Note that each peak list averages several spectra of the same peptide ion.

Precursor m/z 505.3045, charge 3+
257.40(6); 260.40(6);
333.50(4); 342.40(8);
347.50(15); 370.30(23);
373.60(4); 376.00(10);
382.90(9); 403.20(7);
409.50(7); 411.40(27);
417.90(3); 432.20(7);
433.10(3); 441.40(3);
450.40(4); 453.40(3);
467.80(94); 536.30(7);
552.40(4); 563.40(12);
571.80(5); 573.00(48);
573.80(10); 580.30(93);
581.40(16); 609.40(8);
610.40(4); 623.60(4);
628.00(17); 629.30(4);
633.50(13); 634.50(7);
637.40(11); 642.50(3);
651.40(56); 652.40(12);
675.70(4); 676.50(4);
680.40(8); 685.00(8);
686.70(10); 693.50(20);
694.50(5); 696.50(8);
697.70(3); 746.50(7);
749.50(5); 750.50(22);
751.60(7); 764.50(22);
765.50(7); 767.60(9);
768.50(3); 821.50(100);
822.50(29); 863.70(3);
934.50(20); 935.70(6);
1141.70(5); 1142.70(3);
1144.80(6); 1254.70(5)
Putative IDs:
1. AANIPILGLDYLLK	confident, 99%
PTMs: none; Backbone bonds with an ion: 9 of 13; Source protein: Cell fusion protein cfr1 (cfr1, Q92357); Location: 228-241; Organism: Schizosaccharomyces pombe; Stretches of unproven order: N3-I4, P5-I6, L13-K14
Interpreted peaks: b7^2 = 347.50, b4 = 370.30, b8^2 = 376.00, y6^2 = 382.90, y7^2 = 411.40, y8^2 = 467.80, y4 = 536.30, a6 = 552.40, b6-NH3 = 563.40, y10^2 = 573.00, b6 = 580.30, b6 13C = 581.40, b12^2 = 628.00, y5 = 651.40, y5 13C = 652.40, y12^2 = 686.70, b7 = 693.50, b7 13C = 694.50, y6-H2O = 746.50, b8 = 750.50, b8 13C = 751.60, y6 = 764.50, y6 13C = 765.50, y7 = 821.50, y7 13C = 822.50, b9 = 863.70, y8 = 934.50, b11 = 1141.70, b11 13C = 1142.70, y10 = 1144.80, b12 = 1254.70

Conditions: Organism: Schizosaccharomyces pombe. MS2 fragmentation method: CID. Fragments were measured at unit resolution, so match them within 0.5 m/z.